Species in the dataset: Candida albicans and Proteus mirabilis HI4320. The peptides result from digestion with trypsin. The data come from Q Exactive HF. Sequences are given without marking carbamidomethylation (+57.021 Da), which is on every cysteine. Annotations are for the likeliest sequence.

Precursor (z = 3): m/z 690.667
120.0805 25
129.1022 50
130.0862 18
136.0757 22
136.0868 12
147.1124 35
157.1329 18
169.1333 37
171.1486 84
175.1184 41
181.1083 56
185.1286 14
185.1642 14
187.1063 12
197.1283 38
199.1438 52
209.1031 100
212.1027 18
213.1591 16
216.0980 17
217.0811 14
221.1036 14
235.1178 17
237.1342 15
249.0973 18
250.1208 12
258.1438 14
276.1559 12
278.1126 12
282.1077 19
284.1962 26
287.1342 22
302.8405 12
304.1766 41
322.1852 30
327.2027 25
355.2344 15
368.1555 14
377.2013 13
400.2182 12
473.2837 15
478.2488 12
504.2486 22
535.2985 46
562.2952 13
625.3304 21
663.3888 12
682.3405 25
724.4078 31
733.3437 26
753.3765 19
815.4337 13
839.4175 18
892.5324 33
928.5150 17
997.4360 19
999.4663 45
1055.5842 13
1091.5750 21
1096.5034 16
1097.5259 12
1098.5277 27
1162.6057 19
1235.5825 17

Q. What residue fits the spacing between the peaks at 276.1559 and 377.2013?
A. Spacing 101.0454 -> threonine (T), residue mass 101.0477.

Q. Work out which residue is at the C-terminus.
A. Residue: lysine (K).

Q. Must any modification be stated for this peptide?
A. The answer is no.

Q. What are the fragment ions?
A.
mz,ion
147.1124,y1
276.1559,y2
377.2013,y3
478.2488,y4
682.3405,y6
753.3765,y7
997.4360,y9
1096.5034,y10
199.1438,b2
129.1022,y1-H2O
130.0862,y1-NH3
258.1438,y2-H2O
171.1486,a2
216.0980,GGT internal
120.0805,immonium F

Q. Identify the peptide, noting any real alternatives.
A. VVTASDSGGTVVDEAGFTTEK - high, 99%
Probable co-eluting peptide: HAIVAITEHVCDVHELAR, 3+, precursor 690.69. Ions: y1 175.1184, b2 209.1031, b3 322.1852, y6 724.4078, y8 999.4663, y9 1098.5277